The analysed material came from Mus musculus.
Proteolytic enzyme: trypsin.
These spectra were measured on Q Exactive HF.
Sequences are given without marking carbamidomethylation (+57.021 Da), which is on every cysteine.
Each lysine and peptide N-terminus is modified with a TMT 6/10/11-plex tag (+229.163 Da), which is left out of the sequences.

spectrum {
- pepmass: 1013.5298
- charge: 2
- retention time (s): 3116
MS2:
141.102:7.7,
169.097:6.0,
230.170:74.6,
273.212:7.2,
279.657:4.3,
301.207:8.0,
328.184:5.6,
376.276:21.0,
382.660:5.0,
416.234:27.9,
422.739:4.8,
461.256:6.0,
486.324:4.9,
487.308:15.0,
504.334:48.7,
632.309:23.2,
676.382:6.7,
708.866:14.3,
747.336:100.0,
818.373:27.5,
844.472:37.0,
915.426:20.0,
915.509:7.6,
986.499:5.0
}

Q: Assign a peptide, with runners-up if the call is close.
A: ADTDDAPVPAPAGDQK [99%]

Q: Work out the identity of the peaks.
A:
141.102 int(AP-CO)
169.097 int(AP)
230.170 intact tag
273.212 a1
301.207 b1
376.276 y1
416.234 b2
486.324 y2-H2O
487.308 y2-NH3
504.334 y2
632.309 b4
676.382 y4
747.336 b5
818.373 b6
844.472 y6
915.426 b7
915.509 y7

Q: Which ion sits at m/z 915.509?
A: mz=915.509; ion=y7; description=the last 7 residues (APAGDQK), charge 1+

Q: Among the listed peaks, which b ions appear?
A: b1, b2, b4, b5, b6 and b7.

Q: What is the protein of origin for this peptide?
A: Nucleobindin-1 (Nucb1, Q02819), residues 420 to 435.

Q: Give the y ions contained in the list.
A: y1, y2, y4, y6 and y7.